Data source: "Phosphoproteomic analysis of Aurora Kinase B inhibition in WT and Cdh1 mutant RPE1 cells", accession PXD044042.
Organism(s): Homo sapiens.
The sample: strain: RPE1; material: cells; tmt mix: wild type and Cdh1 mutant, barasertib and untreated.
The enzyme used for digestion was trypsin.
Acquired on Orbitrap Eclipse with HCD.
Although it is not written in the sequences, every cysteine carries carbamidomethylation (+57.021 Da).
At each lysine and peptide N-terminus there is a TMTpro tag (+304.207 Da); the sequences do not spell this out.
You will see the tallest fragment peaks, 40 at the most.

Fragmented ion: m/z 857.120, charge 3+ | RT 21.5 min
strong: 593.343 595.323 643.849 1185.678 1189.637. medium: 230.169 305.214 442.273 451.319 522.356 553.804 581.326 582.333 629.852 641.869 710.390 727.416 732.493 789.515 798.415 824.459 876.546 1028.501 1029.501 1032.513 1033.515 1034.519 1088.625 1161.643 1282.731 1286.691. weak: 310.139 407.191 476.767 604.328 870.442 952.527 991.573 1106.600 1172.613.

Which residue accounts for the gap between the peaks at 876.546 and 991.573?
The residue matching the gap of 115.027 is aspartate (D), residue mass 115.027.

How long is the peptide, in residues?
Residues: 19.

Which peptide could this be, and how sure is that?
{"HERPAGPGT(ph)PPPDSGPLAK": "99%"}

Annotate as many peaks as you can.
whole tag = 305.214 | internal-PPD = 310.139 | internal-PPPD = 407.191 | b1+ = 442.273 | y1+ = 451.319 | b6++ = 476.767 | y2+ = 522.356 | b8++ = 553.804 | y9++ = 593.343 | b9-H3PO4++ = 595.323 | y10++ = 641.869 | b10-H3PO4++ = 643.849 | b3-NH3+ = 710.390 | b3+ = 727.416 | y4+ = 732.493 | y5+ = 789.515 | b13-H3PO4++ = 798.415 | b15-H3PO4++ = 870.442 | y6+ = 876.546 | b6+ = 952.527 | y7+ = 991.573 | y8+ = 1088.625 | b8+ = 1106.600 | y9+ = 1185.678 | b9-H3PO4+ = 1189.637 | y10+ = 1282.731 | b10-H3PO4+ = 1286.691

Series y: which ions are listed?
y1, y2, y4, y5, y6, y7, y8, y9 and y10.

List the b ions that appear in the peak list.
b1, b3, b6 and b8.

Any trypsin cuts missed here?
Zero.